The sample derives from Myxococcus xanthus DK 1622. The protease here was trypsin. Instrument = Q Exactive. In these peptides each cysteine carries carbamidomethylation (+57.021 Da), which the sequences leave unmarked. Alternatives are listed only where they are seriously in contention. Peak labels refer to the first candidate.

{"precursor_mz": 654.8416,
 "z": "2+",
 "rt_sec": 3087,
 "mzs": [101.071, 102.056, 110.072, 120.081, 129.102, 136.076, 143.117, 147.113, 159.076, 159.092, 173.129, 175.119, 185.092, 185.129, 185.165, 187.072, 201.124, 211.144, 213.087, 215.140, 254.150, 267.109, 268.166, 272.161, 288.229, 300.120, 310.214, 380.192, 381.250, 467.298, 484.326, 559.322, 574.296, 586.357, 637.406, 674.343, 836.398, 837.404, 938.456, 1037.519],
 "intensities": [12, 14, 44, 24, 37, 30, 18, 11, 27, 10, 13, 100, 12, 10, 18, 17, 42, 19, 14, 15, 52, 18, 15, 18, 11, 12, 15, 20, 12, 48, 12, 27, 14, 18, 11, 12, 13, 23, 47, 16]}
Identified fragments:
m/z 136.076: immonium Y
m/z 159.076: b(2)
m/z 175.119: y(1)
m/z 254.150: b(3)-H2O
m/z 272.161: b(3)
m/z 559.322: y(5)
m/z 674.343: y(6)
m/z 837.404: y(7)
m/z 938.456: y(8)
m/z 1037.519: y(9)
Best candidate: GTIVTYDGIVDR, confident, 99%
Mods: none; Formula: C57H93N15O20; Monoisotopic mass: 1307.6721 Da; Matched intensity: 39%; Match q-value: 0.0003; Protein's organism: Myxococcus xanthus; Measured neutral mass: 1307.669 Da; Stretches of unproven order: G1-T2, G8-D11